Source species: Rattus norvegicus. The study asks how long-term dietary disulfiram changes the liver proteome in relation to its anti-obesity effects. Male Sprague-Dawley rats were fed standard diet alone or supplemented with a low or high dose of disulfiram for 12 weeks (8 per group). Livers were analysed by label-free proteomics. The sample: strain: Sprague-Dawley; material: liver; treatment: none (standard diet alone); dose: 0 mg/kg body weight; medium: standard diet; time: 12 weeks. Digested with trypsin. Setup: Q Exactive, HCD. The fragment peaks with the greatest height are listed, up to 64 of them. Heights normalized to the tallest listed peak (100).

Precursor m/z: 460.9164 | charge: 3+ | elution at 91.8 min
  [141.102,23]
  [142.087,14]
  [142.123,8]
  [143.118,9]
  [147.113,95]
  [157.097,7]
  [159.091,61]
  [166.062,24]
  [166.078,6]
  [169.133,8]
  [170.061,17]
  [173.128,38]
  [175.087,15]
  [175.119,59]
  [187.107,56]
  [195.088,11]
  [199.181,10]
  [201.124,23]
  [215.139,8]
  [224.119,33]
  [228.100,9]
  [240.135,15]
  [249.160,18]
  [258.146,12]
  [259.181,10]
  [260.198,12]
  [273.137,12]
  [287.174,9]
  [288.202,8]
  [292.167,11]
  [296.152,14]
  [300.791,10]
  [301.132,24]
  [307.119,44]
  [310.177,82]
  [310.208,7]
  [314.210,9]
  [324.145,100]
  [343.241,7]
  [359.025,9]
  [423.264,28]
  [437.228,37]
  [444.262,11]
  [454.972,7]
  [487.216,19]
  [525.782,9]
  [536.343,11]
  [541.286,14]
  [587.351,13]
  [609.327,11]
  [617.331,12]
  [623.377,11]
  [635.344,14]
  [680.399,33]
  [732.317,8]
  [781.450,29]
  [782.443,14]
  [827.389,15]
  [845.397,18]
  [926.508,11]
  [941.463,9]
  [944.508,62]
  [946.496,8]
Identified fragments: y1 +K 147.113 | y2 +Y 310.177 | y3 +L 423.264 | y4 +L 536.343 | y5 +S 623.377 | y6 +G 680.399 | y7 +T 781.450 | y8 +Y 944.508 | y9^2 +H 541.286 | b3 +IWH 437.228 | b7 845.397 | y2-H2O 292.167 | y8-H2O 926.508 | b7-H2O 827.389 | internal GSL-H2O 240.135 | internal GSL 258.146 | internal SLL 314.210 | immonium W 159.091
ID: IWHYTGSLLYK (confidence 99%)
Modified residues: none
Molecular formula: C68H97N15O16
Calculated mass: 1379.7238 Da
Intensity explained: 41%
Backbone bonds with an ion: 9 of 10
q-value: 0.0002
Order not fixed by the main ion series: I1-W2